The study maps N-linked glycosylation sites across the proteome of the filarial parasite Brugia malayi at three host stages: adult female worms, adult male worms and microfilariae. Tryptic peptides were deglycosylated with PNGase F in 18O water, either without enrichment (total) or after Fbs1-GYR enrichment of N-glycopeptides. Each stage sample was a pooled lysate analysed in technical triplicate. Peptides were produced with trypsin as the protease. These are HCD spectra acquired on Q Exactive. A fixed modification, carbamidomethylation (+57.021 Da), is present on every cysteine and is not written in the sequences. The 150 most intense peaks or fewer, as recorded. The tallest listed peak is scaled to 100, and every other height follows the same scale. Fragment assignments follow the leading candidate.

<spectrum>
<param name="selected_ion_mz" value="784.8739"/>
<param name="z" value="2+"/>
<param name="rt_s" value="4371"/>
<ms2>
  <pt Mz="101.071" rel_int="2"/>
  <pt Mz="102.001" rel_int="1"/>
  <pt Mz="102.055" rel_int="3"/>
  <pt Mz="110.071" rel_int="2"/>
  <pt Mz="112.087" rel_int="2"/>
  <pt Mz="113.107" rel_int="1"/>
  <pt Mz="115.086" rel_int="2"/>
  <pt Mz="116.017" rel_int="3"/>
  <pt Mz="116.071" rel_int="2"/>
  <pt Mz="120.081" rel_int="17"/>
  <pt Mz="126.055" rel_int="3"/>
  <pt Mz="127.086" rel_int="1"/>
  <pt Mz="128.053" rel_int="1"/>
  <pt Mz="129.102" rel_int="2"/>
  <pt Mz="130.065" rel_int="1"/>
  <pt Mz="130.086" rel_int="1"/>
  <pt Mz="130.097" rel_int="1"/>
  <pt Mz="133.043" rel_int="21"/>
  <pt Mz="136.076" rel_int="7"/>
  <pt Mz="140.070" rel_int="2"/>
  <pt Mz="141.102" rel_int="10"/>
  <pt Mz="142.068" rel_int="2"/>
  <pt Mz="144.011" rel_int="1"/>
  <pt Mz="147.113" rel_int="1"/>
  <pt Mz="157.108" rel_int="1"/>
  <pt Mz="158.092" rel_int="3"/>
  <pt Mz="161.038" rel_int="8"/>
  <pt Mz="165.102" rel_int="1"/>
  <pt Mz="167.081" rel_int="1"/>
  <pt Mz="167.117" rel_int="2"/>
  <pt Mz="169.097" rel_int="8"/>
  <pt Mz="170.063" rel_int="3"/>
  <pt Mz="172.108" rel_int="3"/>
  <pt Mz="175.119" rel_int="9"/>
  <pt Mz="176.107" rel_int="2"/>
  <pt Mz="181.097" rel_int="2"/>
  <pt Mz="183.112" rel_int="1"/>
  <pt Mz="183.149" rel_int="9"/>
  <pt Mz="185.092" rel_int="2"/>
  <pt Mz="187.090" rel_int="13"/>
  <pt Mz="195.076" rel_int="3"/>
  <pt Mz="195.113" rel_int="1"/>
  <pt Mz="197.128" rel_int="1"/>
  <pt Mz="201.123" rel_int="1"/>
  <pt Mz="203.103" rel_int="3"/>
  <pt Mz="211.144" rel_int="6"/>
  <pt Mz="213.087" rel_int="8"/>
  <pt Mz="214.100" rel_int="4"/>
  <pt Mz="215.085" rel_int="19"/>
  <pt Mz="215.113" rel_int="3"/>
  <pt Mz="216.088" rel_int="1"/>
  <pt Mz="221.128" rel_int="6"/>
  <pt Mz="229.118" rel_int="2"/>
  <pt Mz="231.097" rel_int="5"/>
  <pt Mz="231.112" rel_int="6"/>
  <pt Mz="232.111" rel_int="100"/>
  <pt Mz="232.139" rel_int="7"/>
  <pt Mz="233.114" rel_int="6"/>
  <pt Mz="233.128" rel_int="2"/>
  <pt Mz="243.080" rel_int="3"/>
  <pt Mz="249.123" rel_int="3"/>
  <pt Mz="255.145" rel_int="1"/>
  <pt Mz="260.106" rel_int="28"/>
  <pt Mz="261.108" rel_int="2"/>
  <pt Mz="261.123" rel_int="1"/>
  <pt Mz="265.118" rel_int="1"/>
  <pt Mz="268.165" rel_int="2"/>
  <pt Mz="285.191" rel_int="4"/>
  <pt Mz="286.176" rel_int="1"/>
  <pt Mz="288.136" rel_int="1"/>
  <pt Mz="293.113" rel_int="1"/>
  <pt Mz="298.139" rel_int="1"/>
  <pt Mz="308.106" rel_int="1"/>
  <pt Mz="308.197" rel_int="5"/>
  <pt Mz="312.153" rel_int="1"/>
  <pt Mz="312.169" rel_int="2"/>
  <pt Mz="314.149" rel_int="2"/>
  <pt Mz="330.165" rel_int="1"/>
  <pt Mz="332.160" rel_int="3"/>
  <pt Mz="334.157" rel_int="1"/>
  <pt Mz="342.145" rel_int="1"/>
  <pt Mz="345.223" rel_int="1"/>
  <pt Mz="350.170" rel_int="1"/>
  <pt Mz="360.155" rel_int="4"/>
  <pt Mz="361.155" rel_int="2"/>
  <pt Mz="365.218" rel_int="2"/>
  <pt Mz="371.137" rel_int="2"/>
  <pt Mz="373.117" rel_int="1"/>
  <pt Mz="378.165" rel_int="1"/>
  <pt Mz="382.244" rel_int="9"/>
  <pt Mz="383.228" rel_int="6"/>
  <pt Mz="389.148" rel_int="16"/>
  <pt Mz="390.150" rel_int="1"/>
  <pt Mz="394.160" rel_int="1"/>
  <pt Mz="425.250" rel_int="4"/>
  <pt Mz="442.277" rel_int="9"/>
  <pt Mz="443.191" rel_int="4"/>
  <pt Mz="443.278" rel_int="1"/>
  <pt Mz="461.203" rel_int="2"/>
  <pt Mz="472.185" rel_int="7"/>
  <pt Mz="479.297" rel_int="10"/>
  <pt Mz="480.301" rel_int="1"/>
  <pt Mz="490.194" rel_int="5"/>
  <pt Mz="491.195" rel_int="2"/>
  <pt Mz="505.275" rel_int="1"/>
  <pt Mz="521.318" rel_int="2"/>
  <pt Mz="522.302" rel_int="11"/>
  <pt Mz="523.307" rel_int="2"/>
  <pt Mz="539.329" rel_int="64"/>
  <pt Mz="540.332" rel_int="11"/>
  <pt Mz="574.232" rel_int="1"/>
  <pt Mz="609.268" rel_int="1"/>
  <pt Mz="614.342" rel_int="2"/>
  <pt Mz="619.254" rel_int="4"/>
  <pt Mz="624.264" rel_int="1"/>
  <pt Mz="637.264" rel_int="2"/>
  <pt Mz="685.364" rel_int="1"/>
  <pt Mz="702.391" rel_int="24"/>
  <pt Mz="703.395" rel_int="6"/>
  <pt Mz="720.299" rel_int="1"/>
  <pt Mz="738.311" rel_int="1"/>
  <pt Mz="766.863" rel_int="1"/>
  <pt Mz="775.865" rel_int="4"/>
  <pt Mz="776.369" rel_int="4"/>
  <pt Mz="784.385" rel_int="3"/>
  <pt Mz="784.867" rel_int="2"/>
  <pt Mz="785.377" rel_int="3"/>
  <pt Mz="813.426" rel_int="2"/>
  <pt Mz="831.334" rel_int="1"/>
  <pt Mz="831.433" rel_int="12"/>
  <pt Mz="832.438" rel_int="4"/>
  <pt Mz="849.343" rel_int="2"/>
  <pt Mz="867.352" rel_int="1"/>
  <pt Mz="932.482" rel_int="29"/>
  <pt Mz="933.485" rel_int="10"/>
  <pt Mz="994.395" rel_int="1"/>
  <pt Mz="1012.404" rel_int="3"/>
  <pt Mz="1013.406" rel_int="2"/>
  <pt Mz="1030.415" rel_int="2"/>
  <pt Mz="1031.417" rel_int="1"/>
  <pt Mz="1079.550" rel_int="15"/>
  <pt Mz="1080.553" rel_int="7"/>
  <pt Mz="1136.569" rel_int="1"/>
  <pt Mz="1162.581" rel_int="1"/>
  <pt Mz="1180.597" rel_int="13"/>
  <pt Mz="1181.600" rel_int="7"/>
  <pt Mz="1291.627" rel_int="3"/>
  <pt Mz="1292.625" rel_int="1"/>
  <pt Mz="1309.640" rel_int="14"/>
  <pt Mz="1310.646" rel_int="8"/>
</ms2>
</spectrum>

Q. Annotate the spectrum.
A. a2 = 232.11, y5 = 539.33, y8 = 932.48, b2 = 260.11, y6 = 702.39, a1 = 133.04, imm F = 120.08, b3 = 389.15, y9 = 1079.55, y11 = 1309.64, y10 = 1180.60, y7 = 831.43, y5-NH3 = 522.30, y5 isotope = 540.33, y8 isotope = 933.49, y4 = 442.28, y1 = 175.12, internal-PL-CO = 183.15, y11 isotope = 1310.65, internal-ET-H2O = 213.09, y2 = 232.14, y10 isotope = 1181.60, imm Y = 136.08, b4-H2O = 472.19, y9 isotope = 1080.55, internal-PL = 211.14, internal-TF-CO = 221.13, a2 isotope = 233.11, y6 isotope = 703.40, internal-TF-H2O = 231.11, internal-ET = 231.10, b4 = 490.19, internal-PPL = 308.20, p-H2O²⁺ isotope = 776.37, p-H2O²⁺ = 775.87, y4-NH3 = 425.25, b5-H2O = 619.25, y7 isotope = 832.44, internal-ETF-H2O = 360.16, y1-NH3 = 158.09, internal-TF = 249.12, b8-H2O = 1012.40, imm E = 102.06, y11-H2O = 1291.63, internal-ET-CO = 203.10, y2-NH3 = 215.11, internal-TFT-H2O = 332.16, b7-H2O = 849.34, internal-PPLG = 365.22, b3-H2O = 371.14, internal-PLG = 268.17, p²⁺ = 784.87, imm R-NH3 = 112.09, internal-YP-CO = 233.13, y7-H2O = 813.43, y5-NH3 isotope = 523.31, internal-VE = 229.12, b8 = 1030.42, b5 = 637.26, internal-PP-CO = 167.12, b4 isotope = 491.20, b8-H2O isotope = 1013.41, b2 isotope = 261.11, b6-H2O = 720.30, internal-PP = 195.11, a5 = 609.27, b7 = 867.35, internal-YP = 261.12, internal-VE-CO = 201.12, b6 = 738.31, y11-H2O isotope = 1292.63, y6-NH3 = 685.36, internal-EY-CO = 265.12, internal-VET = 330.17, y10-H2O = 1162.58, internal-TFT = 350.17, internal-VET-H2O = 312.15, y4 isotope = 443.28, b8 isotope = 1031.42, y3 = 345.22, internal-TEY = 394.16, internal-ETF = 378.17, y1-H2O = 157.11, b3 isotope = 390.15, internal-EY = 293.11

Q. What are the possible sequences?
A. CVETFTEYPPLGR
Certainty: high, 99%

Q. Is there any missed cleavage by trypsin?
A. Count: 0.